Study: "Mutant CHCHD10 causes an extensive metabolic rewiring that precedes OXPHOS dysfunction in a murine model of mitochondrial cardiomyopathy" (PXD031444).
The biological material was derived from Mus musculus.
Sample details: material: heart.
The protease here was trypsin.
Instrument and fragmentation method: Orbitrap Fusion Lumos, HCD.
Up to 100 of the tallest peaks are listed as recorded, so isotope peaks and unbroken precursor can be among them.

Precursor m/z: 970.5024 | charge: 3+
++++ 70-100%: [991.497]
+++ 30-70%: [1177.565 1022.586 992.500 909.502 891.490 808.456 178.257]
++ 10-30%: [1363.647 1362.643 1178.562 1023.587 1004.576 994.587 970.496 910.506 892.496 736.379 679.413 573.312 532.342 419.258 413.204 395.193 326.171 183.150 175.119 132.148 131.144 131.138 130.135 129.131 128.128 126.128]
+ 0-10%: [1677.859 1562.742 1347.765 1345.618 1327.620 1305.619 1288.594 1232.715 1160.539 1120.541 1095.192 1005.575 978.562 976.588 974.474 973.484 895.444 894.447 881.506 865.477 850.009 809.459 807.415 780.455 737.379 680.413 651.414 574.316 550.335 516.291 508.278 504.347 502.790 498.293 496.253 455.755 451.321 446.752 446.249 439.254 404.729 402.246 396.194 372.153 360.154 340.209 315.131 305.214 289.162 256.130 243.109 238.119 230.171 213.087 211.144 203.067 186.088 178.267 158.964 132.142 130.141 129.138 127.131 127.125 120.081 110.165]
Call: (+304.21)-NLFETLPLDSIGQGEPSAYGNINR
Chance of being right: 99%
PTMs: a TMTpro tag on the N-terminus; Theoretical neutral mass: 2908.4891 Da; Bonds covered: 20 of 23; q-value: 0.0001; From protein: Xin actin-binding repeat-containing protein 1 (Xirp1, O70373); Location: 447-470; Order taken from the database: P7-L8, D9-I11
Assigned peaks:
mz,ion
120.081,immonium F
126.128,tag reporter
127.125,tag reporter
127.131,tag reporter
128.128,tag reporter
129.131,tag reporter
129.138,tag reporter
130.135,tag reporter
130.141,tag reporter
131.138,tag reporter
131.144,tag reporter
132.142,tag reporter
132.148,tag reporter
175.119,y1
183.150,internal LP-CO
186.088,internal GQ
203.067,internal DS
211.144,internal LP
238.119,internal PSA-H2O
243.109,internal GQG
256.130,internal PSA
289.162,y2
305.214,intact tag
315.131,internal QGE
326.171,internal PLD
372.153,internal GQGE
402.246,y3
413.204,internal PLDS
419.258,b1
439.254,internal LPLD
496.253,y9 2+
504.347,a2
516.291,y4
532.342,b2
573.312,y5
574.316,y5 M+1
651.414,a3
679.413,b3
680.413,b3 M+1
736.379,y6
737.379,y6 M+1
780.455,a4
807.415,y7
808.456,b4
809.459,b4 M+1
881.506,a5
891.490,b5-H2O
892.496,b5-H2O M+1
894.447,y8
895.444,y8 M+1
909.502,b5
910.506,b5 M+1
973.484,y9-H2O
974.474,y9-NH3
991.497,y9
992.500,y9 M+1
994.587,a6
1004.576,b6-H2O
1005.575,b6-H2O M+1
1022.586,b6
1023.587,b6 M+1
1120.541,y10
1160.539,y11-NH3
1177.565,y11
1178.562,y11 M+1
1232.715,b8
1288.594,y12-NH3
1305.619,y12
1345.618,y13-NH3
1362.643,y13
1363.647,y13 M+1